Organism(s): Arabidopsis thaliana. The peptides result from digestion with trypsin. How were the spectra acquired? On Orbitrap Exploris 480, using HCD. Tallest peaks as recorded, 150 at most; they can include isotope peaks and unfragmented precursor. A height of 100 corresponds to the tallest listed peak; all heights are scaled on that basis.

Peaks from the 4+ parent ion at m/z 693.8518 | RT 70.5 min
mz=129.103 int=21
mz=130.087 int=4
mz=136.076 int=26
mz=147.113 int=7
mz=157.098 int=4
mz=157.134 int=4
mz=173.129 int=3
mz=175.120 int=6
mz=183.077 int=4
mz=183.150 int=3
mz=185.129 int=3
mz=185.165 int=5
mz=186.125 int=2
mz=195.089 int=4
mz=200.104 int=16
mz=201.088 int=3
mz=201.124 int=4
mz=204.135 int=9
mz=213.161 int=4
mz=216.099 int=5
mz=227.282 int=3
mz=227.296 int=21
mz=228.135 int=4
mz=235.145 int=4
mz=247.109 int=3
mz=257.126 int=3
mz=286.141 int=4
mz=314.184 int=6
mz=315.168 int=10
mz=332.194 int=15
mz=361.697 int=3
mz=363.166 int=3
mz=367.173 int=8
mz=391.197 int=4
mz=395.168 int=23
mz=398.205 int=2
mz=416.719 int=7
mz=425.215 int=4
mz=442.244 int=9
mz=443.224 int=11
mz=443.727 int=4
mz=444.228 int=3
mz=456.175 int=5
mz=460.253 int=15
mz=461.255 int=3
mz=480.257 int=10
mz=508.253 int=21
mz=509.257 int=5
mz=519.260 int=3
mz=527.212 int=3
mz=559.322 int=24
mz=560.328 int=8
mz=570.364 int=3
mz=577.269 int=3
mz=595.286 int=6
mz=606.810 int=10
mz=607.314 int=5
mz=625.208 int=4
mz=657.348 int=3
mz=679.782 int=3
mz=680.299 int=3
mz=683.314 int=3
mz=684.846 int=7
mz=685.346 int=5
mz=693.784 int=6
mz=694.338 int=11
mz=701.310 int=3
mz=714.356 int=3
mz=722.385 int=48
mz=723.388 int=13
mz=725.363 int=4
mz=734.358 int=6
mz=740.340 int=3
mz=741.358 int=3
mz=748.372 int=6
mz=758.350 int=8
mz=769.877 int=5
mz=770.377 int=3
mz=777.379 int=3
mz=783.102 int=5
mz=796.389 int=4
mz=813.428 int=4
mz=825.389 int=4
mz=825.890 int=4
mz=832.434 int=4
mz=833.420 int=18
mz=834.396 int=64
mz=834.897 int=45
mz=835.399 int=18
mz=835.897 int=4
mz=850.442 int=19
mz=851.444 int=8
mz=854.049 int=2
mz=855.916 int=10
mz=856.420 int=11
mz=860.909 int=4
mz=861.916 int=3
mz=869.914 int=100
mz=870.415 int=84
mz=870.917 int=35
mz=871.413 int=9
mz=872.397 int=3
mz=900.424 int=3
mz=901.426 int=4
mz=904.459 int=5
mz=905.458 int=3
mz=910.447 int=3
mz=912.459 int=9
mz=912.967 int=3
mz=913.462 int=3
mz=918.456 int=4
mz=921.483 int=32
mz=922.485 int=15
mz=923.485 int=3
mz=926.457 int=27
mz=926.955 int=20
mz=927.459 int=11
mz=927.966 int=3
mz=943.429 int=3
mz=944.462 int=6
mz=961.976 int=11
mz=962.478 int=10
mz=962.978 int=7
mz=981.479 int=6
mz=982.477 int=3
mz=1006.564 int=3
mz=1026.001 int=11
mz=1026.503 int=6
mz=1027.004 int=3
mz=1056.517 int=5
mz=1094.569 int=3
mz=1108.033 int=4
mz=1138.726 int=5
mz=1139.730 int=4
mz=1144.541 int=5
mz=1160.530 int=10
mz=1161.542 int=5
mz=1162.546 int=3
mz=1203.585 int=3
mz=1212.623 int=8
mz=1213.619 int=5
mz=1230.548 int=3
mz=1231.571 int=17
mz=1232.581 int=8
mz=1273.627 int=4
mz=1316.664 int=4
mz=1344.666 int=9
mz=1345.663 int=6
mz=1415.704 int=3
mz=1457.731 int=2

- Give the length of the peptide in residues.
  Peptide length = 27 residues.

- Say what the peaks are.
  129.103 [y1-18], 130.087 [y1-17], 136.076 [Y immonium], 147.113 [y1], 157.134 [int(AL-28)], 173.129 [int(IS-28)], 183.077 [b2-18], 185.129 [int(AL)], 186.125 [y2-18], 195.089 [int(GH)], 200.104 [int(AQ)], 201.088 [b2], 201.124 [int(IS)], 204.135 [y2], 228.135 [int(VQ)], 257.126 [int(QQ)], 314.184 [y3-18], 315.168 [y3-17], 332.194 [y3], 361.697 [y6^2], 363.166 [int(AQY)], 367.173 [a4], 391.197 [int(QYV)], 395.168 [b4], 442.244 [y4-18], 443.224 [y4-17], 444.228 [y4-17 M+1], 456.175 [int(PGEGD)], 460.253 [y4], 461.255 [y4 M+1], 480.257 [a5], 508.253 [b5], 509.257 [b5 M+1], 519.260 [int(QYVQ)], 527.212 [int(PGEGDA)], 559.322 [y5], 560.328 [y5 M+1], 577.269 [b6-18], 595.286 [b6], 606.810 [b12^2], 607.314 [b12^2 M+1], 722.385 [y6], 723.388 [y6 M+1], 740.340 [b7-18], 748.372 [b15^2], 758.350 [b7], 825.389 [b17-18^2], 825.890 [b17-17^2], 833.420 [y7-17], 834.396 [b17^2], 834.897 [b17^2 M+1], 835.399 [b17^2 M+2], 835.897 [b17^2 M+3], 850.442 [y7], 851.444 [y7 M+1], 860.909 [b18-18^2], 869.914 [b18^2], 870.415 [b18^2 M+1], 870.917 [b18^2 M+2], 871.413 [b18^2 M+3], 872.397 [b9], 904.459 [y8-17], 905.458 [y8-17 M+1], 921.483 [y8], 922.485 [y8 M+1], 923.485 [y8 M+2], 926.457 [b19^2], 926.955 [b19^2 M+1], 927.459 [b19^2 M+2], 927.966 [b19^2 M+3], 943.429 [b10], 961.976 [b20^2], 962.478 [b20^2 M+1], 962.978 [b20^2 M+2], 1026.001 [b21^2], 1026.503 [b21^2 M+1], 1027.004 [b21^2 M+2], 1056.517 [b11], 1212.623 [b12], 1213.619 [b12 M+1]

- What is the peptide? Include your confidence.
  AEGHISYGGALRPGEGDAIAQYVQQGK 0.90

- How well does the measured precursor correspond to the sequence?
  By calculation the m/z is 693.8480, which means an error of +5.5 ppm.

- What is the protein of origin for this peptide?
  AT4g02720/T10P11_1 (MAS2, Q8S9I4), residues 295 to 321; it is shared, with other genes numbering 4.

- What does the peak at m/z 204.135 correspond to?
  m/z 204.135: y2, the last 2 residues (GK), charge 1+.

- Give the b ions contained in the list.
  b2, b4, b5, b6, b7, b9, b10, b11, b12, b15, b17, b18, b19, b20 and b21.